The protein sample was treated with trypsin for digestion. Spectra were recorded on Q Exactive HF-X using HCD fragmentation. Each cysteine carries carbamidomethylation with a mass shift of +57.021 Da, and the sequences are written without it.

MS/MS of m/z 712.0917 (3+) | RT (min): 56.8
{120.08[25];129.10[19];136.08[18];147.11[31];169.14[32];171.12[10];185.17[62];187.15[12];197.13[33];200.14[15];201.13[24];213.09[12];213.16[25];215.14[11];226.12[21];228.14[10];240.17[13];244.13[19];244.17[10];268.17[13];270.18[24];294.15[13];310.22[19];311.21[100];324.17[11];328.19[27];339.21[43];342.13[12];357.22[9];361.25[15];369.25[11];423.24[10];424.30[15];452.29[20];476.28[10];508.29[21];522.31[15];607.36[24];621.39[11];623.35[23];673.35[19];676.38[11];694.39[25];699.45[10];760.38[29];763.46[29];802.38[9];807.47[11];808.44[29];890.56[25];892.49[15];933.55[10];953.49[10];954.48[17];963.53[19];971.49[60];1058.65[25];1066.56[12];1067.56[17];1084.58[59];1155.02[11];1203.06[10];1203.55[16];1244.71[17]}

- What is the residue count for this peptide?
  21 amino acid residues.

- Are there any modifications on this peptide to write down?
  Yes. Present: oxidation on M20.

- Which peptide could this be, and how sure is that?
  LGVVVVSHVPAIAEGVVTLM[Oxidation]K
Posterior probability: 0.99

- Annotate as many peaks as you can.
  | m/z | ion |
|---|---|
| 147.11 | y1 |
| 294.15 | y2 |
| 508.29 | y4 |
| 607.36 | y5 |
| 892.49 | y8 |
| 963.53 | y9 |
| 1244.71 | y12 |
| 171.12 | b2 |
| 270.18 | b3 |
| 369.25 | b4 |
| 890.56 | b9 |
| 1058.65 | b11 |
| 129.10 | y1-H2O |
| 699.45 | y7-CH4SO |

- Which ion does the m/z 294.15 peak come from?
  The peak at m/z 294.15 comes from y2, that is, the last 2 residues (MK), charge 1+.